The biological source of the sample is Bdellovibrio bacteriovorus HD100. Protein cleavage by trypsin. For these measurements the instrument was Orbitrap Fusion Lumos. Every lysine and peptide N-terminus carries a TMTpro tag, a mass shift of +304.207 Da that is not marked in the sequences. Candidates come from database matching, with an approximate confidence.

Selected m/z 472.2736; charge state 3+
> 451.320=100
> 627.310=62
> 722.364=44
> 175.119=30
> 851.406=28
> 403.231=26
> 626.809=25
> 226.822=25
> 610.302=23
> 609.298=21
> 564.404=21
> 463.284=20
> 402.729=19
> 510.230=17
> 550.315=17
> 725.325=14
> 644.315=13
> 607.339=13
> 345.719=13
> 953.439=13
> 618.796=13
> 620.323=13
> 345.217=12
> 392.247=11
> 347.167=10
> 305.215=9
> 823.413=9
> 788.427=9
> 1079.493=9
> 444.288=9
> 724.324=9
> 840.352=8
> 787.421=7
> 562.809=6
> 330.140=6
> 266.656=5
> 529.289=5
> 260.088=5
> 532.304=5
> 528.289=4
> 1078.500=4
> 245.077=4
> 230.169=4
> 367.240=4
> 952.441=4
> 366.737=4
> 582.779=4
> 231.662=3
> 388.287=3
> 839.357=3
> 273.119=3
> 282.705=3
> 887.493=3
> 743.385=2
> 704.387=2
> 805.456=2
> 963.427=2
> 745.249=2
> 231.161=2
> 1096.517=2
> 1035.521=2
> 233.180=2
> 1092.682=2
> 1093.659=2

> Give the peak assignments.
451.320: y1+ +K
564.404: y2+ +L
282.705: y2++
392.247: b1+ +S
463.284: b2+ +A
550.315: b3+ +S
607.339: b4+ +G
722.364: b5+ +D
851.406: b6+ +E
532.304: b3-H2O+
823.413: a6+
260.088: internal SGD
305.215: whole tag

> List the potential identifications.
SASGDELK (confidence 99%)
Probably co-isolated: RLDDVYGDR/3 at m/z 471.59, with y1+ 175.119, y3+ 347.167, y4+ 510.230, y5+ 609.298, y6+ 724.324, y7+ 839.357, y8+ 952.441